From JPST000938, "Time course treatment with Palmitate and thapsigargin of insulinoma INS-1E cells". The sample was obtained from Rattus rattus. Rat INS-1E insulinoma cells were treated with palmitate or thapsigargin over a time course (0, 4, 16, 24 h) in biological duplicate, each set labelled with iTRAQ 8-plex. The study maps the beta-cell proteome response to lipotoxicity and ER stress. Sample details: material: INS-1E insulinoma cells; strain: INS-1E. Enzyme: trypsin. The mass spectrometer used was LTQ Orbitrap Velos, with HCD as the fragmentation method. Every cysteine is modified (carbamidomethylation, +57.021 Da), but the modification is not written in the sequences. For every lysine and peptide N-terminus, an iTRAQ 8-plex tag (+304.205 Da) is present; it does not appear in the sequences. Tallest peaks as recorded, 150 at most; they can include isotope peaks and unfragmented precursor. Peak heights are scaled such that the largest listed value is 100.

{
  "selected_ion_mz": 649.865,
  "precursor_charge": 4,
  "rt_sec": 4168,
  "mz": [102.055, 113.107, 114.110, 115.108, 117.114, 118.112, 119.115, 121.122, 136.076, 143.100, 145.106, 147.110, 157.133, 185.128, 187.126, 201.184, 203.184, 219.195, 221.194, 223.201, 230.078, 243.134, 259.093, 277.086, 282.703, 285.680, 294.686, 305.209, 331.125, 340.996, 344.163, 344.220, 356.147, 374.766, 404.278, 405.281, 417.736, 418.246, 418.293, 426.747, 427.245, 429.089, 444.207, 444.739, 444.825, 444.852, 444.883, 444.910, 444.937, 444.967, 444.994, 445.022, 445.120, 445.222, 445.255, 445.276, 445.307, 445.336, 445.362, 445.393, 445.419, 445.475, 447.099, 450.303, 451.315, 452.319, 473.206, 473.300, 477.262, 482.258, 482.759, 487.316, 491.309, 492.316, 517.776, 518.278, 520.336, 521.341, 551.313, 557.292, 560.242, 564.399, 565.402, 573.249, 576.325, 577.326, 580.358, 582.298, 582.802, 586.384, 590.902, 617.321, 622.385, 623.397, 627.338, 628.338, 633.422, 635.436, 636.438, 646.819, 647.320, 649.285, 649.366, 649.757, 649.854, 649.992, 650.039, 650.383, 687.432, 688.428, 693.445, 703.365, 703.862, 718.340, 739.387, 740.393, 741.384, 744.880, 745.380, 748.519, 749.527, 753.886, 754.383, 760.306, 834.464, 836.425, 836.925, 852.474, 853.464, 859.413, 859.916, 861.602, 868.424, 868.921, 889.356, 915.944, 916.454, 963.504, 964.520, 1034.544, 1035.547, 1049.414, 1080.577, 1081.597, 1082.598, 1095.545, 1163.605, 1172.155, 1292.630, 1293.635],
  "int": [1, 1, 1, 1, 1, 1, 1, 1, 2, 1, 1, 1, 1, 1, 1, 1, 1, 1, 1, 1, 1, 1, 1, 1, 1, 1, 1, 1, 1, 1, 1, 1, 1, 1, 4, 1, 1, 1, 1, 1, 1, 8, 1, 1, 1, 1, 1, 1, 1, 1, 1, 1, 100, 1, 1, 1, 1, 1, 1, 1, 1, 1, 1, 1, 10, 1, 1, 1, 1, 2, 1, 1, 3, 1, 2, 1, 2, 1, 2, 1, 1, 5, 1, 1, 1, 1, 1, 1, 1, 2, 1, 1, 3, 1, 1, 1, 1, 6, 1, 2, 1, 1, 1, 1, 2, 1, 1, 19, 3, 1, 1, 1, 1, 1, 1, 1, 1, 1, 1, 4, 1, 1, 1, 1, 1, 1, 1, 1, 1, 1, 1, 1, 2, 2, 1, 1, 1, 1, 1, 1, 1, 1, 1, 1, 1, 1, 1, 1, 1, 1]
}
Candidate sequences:
  VSPVM(ox)EAEELTNDILAIK	0.90
Modified residues: oxidation on M5 | Elemental formula: C100[13C]14H194N26[15N]2O37S | Calculated mass: 2595.4291 Da | Intensity explained: 22% | Bond coverage: 12 of 17 | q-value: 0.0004 | Precursor neutral mass: 2595.431 Da | Order not shown by the fragments: P3-V4, L10-D13
Labelled peaks:
- 451.315: y1
- 635.436: y3
- 564.399: y2
- 748.519: y4
- 404.278: b1
- 687.432: b4
- 491.309: b2
- 649.854: parent 4+
- 331.125: int. TND
- 452.319: y1 13C
- 963.504: b6
- 565.402: y2 13C
- 834.464: b5
- 749.527: y4 13C
- 1034.544: b7
- 305.209: tag ion
- 636.438: y3 13C
- 282.703: y2 2+
- 688.428: b4 13C
- 1292.630: b9
- 473.300: b2-H2O
- 444.207: int. LTND
- 405.281: b1 13C
- 1035.547: b7 13C
- 344.163: int. PVM(ox)
- 117.114: tag reporter
- 121.122: tag reporter
- 374.766: y4 2+
- 473.206: int. PVM(ox)E
- 102.055: Imm-E
- 115.108: tag reporter
- 964.520: b6 13C
- 492.316: b2 13C
- 1293.635: b9 13C
- 119.115: tag reporter
- 861.602: y5
- 118.112: tag reporter
- 113.107: tag reporter
- 114.110: tag reporter